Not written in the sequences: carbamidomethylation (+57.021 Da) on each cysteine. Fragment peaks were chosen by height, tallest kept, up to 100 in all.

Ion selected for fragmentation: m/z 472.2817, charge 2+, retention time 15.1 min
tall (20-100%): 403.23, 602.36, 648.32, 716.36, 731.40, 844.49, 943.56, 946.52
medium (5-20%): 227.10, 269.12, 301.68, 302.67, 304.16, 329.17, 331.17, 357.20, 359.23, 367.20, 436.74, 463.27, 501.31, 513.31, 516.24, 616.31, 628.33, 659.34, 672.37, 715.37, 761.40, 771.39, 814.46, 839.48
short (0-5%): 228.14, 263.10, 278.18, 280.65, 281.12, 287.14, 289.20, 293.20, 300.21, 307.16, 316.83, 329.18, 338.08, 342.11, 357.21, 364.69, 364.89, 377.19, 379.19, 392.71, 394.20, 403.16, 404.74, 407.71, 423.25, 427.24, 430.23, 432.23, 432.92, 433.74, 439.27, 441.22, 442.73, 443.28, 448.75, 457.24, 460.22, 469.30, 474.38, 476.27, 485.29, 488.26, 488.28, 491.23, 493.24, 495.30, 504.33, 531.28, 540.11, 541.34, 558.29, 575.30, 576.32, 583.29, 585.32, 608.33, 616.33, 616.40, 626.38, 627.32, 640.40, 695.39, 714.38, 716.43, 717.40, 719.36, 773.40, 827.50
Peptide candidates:
#1 VLEKAVER (confidence 95%)
Mods: none
Elemental formula: C41H74N12O13
Calculated mass: 942.5498 Da
Bonds covered: 5 of 7
Species: Caulobacter vibrioides
Residues the ladder does not order: K4-A5, E7-R8
Matched peaks: 287.14 (y2-NH3); 301.68 (y5²⁺); 304.16 (y2); 329.18 (int. EKA); 357.20 (y6-H2O²⁺); 403.23 (y3); 457.24 (y4-NH3); 463.27 (precursor-H2O²⁺); 541.34 (b5); 602.36 (y5); 640.40 (b6); 714.38 (y6-NH3); 731.40 (y6); 844.49 (y7)

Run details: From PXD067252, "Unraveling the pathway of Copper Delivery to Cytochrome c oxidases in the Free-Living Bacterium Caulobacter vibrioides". The biological material was derived from Caulobacter vibrioides NA1000. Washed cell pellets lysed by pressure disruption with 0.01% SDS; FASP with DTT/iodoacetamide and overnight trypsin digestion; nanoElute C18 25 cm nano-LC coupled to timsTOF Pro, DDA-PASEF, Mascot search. Conditions of this sample: strain: NA1000; material: whole cells. The digest was prepared with trypsin. Spectra from timsTOF Pro.